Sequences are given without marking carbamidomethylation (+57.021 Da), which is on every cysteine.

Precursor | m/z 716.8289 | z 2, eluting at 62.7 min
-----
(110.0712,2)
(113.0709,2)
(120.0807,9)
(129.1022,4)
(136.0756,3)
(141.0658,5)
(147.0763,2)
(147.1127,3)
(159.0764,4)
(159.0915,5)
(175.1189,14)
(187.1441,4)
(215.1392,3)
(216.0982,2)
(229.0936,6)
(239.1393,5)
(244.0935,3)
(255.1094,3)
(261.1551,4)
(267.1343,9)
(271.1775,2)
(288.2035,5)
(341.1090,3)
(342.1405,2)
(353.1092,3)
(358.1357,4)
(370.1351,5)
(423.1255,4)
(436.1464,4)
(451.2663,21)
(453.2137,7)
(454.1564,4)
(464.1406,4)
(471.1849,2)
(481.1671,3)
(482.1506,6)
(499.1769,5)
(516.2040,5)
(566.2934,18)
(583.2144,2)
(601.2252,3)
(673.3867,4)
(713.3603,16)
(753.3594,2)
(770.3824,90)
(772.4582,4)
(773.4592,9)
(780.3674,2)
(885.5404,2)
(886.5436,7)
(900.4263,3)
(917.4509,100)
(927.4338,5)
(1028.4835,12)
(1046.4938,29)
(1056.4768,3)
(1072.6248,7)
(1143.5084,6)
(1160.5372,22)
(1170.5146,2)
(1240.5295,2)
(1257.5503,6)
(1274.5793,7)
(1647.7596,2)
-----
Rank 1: GTNNEFGFDYLR
Confidence: very high, 99%
Other possibilities: none
Calculated mass: 1431.6419 Da
Error: +0.9 ppm
Bonds covered: 10 of 11
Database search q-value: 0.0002
Observed mass: 1431.643 Da
Order not shown by the fragments: G1-T2
Interpreted peaks: y1 +R at 175.1189, y2 +L at 288.2035, y3 +Y at 451.2663, y4 +D at 566.2934, y5 +F at 713.3603, y6 +G at 770.3824, y7 +F at 917.4509, y8 +E at 1046.4938, y9 +N at 1160.5372, y10 +N at 1274.5793, b2 +GT at 159.0764, b5 +NNE at 516.2040, y2-NH3 at 271.1775, y6-NH3 at 753.3594, y7-NH3 at 900.4263, y8-H2O at 1028.4835, y9-NH3 at 1143.5084, y10-NH3 at 1257.5503, b2-H2O at 141.0658, b3-H2O at 255.1094, b4-NH3 at 370.1351, b5-NH3 at 499.1769, b11-H2O at 1240.5295, int TN at 216.0982, int NN at 229.0936, int NE at 244.0935, int NNE at 358.1357, imm. F at 120.0807, imm. Y at 136.0756

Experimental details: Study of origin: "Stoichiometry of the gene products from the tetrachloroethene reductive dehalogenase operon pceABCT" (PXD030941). Proteolysis: trypsin. The mass spectrometer used for acquisition was Orbitrap Exploris 480.